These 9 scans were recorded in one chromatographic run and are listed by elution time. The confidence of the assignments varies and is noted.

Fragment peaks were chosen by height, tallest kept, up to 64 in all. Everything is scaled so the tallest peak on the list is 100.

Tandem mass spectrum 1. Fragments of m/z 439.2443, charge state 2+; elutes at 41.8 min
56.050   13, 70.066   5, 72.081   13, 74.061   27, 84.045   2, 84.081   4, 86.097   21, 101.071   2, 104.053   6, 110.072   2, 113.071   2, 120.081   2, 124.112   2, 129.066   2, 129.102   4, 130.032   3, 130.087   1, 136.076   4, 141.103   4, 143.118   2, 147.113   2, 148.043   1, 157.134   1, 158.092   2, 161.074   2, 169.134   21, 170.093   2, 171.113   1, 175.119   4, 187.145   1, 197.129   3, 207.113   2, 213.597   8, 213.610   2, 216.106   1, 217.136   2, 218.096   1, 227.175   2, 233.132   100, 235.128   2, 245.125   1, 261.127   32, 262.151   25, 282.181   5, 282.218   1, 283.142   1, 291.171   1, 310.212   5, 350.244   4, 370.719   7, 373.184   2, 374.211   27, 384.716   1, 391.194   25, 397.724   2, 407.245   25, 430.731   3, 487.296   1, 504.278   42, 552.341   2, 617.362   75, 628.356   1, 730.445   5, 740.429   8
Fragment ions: 175.119 (y1), 262.151 (y2), 391.194 (y3), 504.278 (y4), 617.362 (y5), 730.445 (y6), 261.127 (b2), 374.211 (b3), 487.296 (b4), 158.092 (y1-NH3), 245.125 (y2-NH3), 373.184 (y3-H2O), 197.129 (b2-CH4SO), 310.212 (b3-CH4SO), 552.341 (b5-CH4SO), 233.132 (a2), 407.245 (p-CH4SO++), 430.731 (p-NH3++), 227.175 (internal IL), 84.045 (immonium E-H2O), 86.097 (immonium L/I), 104.053 (immonium M)
Candidate sequences:
1) M[+15.9949]ILIESR	confident
Error: +0.2 ppm; Species: Cryptococcus neoformans; Measured neutral mass: 876.474 Da

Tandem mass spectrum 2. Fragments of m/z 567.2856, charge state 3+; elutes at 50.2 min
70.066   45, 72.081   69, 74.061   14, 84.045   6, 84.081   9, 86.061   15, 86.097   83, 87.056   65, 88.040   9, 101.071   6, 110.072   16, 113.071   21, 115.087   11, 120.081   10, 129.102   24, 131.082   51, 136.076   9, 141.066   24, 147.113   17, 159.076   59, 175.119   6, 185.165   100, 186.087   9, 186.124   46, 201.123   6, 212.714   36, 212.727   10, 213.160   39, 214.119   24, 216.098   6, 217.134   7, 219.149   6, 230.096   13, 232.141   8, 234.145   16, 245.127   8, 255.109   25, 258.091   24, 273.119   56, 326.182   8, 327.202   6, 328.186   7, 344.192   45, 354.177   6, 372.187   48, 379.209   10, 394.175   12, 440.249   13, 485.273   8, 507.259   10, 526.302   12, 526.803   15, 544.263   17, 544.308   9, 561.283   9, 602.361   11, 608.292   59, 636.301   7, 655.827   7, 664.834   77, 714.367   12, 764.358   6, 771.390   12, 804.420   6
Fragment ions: 147.113 (y1), 74.061 (y1++), 234.145 (y2), 394.175 (y3), 507.259 (y4), 636.301 (y5), 764.358 (y6), 544.263 (y9++), 608.292 (y11++), 664.834 (y12++), 714.367 (y13++), 771.390 (y14++), 159.076 (b2), 273.119 (b3), 372.187 (b4), 485.273 (b5), 129.102 (y1-H2O), 655.827 (y12-H2O++), 141.066 (b2-H2O), 255.109 (b3-H2O), 354.177 (b4-H2O), 131.082 (a2), 245.127 (a3), 344.192 (a4), 561.283 (p-H2O+++), 185.165 (internal VI-CO), 186.124 (internal NV-CO), 213.160 (internal VI), 214.119 (internal NV), 216.098 (internal TN), 327.202 (internal NVI), 379.209 (internal IGAH), 72.081 (immonium V), 84.045 (immonium E-H2O), 84.081 (immonium K-NH3), 86.097 (immonium L/I), 87.056 (immonium N), 101.071 (immonium Q), 110.072 (immonium H)
Candidate sequences:
1) GTNVIGAHSVQELC[+57.0215]SK	confident
Error: -0.6 ppm; Measured neutral mass: 1698.835 Da

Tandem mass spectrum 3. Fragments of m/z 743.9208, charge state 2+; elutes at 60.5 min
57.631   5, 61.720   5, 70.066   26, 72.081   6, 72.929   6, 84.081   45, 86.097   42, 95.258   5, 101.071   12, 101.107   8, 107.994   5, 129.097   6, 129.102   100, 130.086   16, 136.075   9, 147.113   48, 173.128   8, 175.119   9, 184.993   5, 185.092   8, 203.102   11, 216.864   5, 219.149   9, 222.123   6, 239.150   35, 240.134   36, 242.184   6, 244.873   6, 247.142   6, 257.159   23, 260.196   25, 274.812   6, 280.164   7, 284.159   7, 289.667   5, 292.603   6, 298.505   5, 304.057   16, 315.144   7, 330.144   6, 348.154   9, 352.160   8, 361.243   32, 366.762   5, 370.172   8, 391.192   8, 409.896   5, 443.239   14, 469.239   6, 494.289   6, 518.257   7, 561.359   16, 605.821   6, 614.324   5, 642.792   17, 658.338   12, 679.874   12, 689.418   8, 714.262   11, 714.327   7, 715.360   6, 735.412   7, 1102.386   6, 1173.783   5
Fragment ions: 147.113 (y1), 260.196 (y2), 361.243 (y3), 561.359 (y5), 689.418 (y6), 679.874 (y11++), 257.159 (b2), 443.239 (b3), 614.324 (b10++), 129.102 (y1-H2O), 130.086 (y1-NH3), 242.184 (y2-H2O), 239.150 (b2-H2O), 240.134 (b2-NH3), 101.107 (a1), 735.412 (p-NH3++), 84.081 (immonium K-NH3), 86.097 (immonium L/I), 101.071 (immonium Q)
Candidate sequences:
1) KQWQNIQSLTIK	confident
Error: -2.2 ppm; Species: Cryptococcus neoformans; Measured neutral mass: 1485.827 Da

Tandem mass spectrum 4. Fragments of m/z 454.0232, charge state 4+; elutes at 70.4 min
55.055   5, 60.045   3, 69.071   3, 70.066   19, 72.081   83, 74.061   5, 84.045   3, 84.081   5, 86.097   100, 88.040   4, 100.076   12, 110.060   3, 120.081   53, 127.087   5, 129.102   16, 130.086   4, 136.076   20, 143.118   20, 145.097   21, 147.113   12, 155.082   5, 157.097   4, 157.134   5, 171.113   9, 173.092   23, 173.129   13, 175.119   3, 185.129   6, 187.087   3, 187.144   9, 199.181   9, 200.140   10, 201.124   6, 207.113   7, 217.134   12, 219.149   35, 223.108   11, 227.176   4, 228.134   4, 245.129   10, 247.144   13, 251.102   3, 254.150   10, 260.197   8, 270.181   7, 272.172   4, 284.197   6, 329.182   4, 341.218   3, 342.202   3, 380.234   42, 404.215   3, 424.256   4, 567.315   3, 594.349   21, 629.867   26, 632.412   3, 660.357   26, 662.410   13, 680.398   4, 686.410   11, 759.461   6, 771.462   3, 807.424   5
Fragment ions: 147.113 (y1), 74.061 (y1++), 260.197 (y2), 632.412 (y5), 594.349 (y11++), 629.867 (y12++), 686.410 (y13++), 771.462 (y15++), 173.092 (b2), 329.182 (b4), 129.102 (y1-H2O), 130.086 (y1-NH3), 155.082 (b2-H2O), 254.150 (b3-H2O), 424.256 (b5-H2O), 145.097 (a2), 143.118 (internal GI-CO), 157.097 (internal VG), 157.134 (internal IA-CO), 171.113 (internal GI), 173.129 (internal TV-CO), 185.129 (internal IA), 199.181 (internal II-CO), 201.124 (internal TV), 217.134 (internal PF-CO), 227.176 (internal II), 245.129 (internal PF), 270.181 (internal VGI), 284.197 (internal GII), 70.066 (immonium P), 72.081 (immonium V), 84.081 (immonium K-NH3), 86.097 (immonium L/I), 88.040 (immonium D), 120.081 (immonium F)
Candidate sequences:
1) ATVGIIAGGGRIDKPFLK	confident
Error: +0.8 ppm; Species: Cryptococcus neoformans; Measured neutral mass: 1812.064 Da

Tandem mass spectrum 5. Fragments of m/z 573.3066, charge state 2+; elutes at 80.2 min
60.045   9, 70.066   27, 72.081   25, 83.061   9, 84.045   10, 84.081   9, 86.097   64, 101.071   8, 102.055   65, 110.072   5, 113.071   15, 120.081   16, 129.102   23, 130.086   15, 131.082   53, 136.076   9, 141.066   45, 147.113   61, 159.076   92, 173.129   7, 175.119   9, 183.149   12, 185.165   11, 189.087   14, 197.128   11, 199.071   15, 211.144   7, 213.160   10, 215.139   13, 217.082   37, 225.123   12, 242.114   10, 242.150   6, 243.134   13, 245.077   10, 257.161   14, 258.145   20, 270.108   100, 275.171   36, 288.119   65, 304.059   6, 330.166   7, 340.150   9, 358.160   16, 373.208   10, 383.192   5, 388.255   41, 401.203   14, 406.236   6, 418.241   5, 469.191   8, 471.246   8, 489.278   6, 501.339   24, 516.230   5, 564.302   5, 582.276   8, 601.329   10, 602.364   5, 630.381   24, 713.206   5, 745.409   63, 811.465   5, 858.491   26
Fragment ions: 147.113 (y1), 275.171 (y2), 388.255 (y3), 501.339 (y4), 630.381 (y5), 745.409 (y6), 373.208 (y6++), 858.491 (y7), 159.076 (b2), 288.119 (b3), 401.203 (b4), 516.230 (b5), 129.102 (y1-H2O), 130.086 (y1-NH3), 257.161 (y2-H2O), 258.145 (y2-NH3), 141.066 (b2-H2O), 270.108 (b3-H2O), 383.192 (b4-H2O), 131.082 (a2), 564.302 (p-H2O++), 189.087 (internal SE-CO), 199.071 (internal SE-H2O), 215.139 (internal EL-CO), 217.082 (internal SE), 225.123 (internal EL-H2O), 242.150 (internal LQ), 243.134 (internal EL), 245.077 (internal DE), 330.166 (internal SEL), 340.150 (internal ELD-H2O), 358.160 (internal ELD), 471.246 (internal LDEL), 60.045 (immonium S), 84.045 (immonium E-H2O), 84.081 (immonium K-NH3), 86.097 (immonium L/I), 101.071 (immonium Q), 102.055 (immonium E)
Candidate sequences:
1) ASELDELLQK	confident
Error: +0.9 ppm; Species: Cryptococcus neoformans; Measured neutral mass: 1144.599 Da

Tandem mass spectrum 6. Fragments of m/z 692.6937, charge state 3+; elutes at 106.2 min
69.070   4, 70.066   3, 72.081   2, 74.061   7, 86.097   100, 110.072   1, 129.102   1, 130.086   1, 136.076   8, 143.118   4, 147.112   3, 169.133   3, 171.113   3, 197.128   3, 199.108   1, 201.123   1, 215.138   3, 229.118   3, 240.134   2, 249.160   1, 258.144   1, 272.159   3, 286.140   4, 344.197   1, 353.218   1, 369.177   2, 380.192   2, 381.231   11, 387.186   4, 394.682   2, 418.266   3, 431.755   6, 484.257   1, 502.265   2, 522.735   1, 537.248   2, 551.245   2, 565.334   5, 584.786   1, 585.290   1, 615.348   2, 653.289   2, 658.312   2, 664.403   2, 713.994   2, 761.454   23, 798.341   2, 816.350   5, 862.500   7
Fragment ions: 147.112 (y1), 74.061 (y1++), 418.266 (y4), 565.334 (y5), 664.403 (y6), 761.454 (y7), 381.231 (y7++), 862.500 (y8), 431.755 (y8++), 380.192 (b3), 653.289 (b6), 816.350 (b7), 522.735 (b9++), 551.245 (b10++), 658.312 (b12++), 129.102 (y1-H2O), 130.086 (y1-NH3), 201.123 (y4-NH3++), 798.341 (b7-H2O), 215.138 (a2), 143.118 (internal GI-CO), 169.133 (internal PV-CO), 171.113 (internal GI), 197.128 (internal PV), 199.108 (internal TP), 229.118 (internal ID), 272.159 (internal GIT), 286.140 (internal IDG), 344.197 (internal PVF), 387.186 (internal DGIT), 502.265 (internal PVFSA), 615.348 (internal PVFSAL), 70.066 (immonium P), 72.081 (immonium V), 86.097 (immonium L/I), 110.072 (immonium H), 136.076 (immonium Y)
Candidate sequences:
1) LEHGDTYIDGITPVFSALK	confident
Error: +0.8 ppm; Species: Cryptococcus neoformans; Measured neutral mass: 2075.059 Da

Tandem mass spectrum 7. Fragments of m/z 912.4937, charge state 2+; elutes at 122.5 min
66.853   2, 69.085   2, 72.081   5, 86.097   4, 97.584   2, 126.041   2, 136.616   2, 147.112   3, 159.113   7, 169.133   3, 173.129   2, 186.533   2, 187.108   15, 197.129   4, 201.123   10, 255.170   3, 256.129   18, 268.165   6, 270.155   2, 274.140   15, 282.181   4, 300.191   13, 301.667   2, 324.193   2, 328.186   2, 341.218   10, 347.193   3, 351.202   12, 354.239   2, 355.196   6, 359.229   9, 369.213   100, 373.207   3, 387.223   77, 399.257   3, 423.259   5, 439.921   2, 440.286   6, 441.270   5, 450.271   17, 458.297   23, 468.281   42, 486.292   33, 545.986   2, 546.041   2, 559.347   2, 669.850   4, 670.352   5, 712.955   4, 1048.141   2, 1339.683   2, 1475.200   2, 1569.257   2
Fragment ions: 147.112 (y1), 347.193 (y3), 559.347 (y5), 669.850 (y12++), 187.108 (b2), 274.140 (b3), 387.223 (b4), 486.292 (b5), 256.129 (b3-H2O), 369.213 (b4-H2O), 468.281 (b5-H2O), 159.113 (a2), 359.229 (a4), 458.297 (a5), 169.133 (internal VP-CO), 173.129 (internal SL-CO), 197.129 (internal VP), 201.123 (internal SL), 268.165 (internal PVA), 282.181 (internal VSL-H2O), 300.191 (internal VSL), 328.186 (internal DIV), 399.257 (internal VSLV), 72.081 (immonium V), 86.097 (immonium L/I), 670.352 (y12++ 13C)
Candidate sequences:
1) SVSLVPVAYYADIVAEK	fairly confident
Error: +0.6 ppm; Species: Cryptococcus neoformans; Measured neutral mass: 1822.973 Da

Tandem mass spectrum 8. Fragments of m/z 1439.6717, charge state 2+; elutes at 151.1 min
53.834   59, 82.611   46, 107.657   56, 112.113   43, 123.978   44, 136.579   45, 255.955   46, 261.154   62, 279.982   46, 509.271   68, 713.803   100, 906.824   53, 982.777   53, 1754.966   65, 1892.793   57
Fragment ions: 261.154 (y3), 509.271 (y5), 1892.793 (b17-NH3)
Candidate sequences:
1) SWNGQYTVDC[+57.0215]NTVSSLPELAFTFGGK	tentative
Measured neutral mass: 2877.329 Da

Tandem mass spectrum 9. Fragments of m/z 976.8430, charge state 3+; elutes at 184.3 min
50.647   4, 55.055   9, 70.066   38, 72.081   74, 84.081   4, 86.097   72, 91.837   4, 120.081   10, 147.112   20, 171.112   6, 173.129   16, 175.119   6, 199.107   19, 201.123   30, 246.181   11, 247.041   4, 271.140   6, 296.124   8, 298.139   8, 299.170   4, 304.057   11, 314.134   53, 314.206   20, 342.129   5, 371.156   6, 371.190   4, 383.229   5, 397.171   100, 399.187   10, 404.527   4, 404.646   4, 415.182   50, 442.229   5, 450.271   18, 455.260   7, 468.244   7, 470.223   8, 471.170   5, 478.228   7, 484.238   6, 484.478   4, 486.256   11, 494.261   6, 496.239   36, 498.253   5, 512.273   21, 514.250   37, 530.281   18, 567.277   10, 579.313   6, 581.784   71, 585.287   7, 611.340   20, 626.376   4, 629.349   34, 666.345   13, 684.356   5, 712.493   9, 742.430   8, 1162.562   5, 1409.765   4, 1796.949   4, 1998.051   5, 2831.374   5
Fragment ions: 147.112 (y1), 246.181 (y2), 450.271 (y4), 579.313 (y5), 1162.562 (y10), 581.784 (y10++), 201.123 (b2), 314.206 (b3), 530.281 (b5), 629.349 (b6), 742.430 (b7), 383.229 (b4-H2O), 512.273 (b5-H2O), 611.340 (b6-H2O), 173.129 (a2), 171.112 (internal GL), 199.107 (internal PT), 271.140 (internal NVG), 296.124 (internal PTD-H2O), 314.134 (internal PTD), 342.129 (internal PDE), 415.182 (internal PTDT), 455.260 (internal VLQN), 471.170 (internal PDEE), 514.250 (internal PTDTV), 70.066 (immonium P), 72.081 (immonium V), 84.081 (immonium K-NH3), 86.097 (immonium L/I), 120.081 (immonium F)
Candidate sequences:
1) SLLSEVLQNVGLPTDTVPDEELEGFVK	fairly confident
Error: +1.9 ppm; Species: Cryptococcus neoformans; Measured neutral mass: 2927.507 Da

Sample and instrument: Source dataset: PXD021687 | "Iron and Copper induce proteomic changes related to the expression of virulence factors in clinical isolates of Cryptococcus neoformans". Species sampled: Cryptococcus neoformans VNI. Cells were broken by bead beating in lysis buffer and the cytoplasmic extract was cleaned on a concentrator gel. Proteins were reduced, alkylated and digested in-gel with trypsin. Label-free nanoLC-MS/MS was run on an EASY-nLC1000 with a Q Exactive HF. Experimental condition: strain: clinical isolate 2807 (VNI); material: cytoplasmic protein extract of yeast cells; medium: minimal medium. The digestion used trypsin. Mass spectrometer: Q Exactive HF.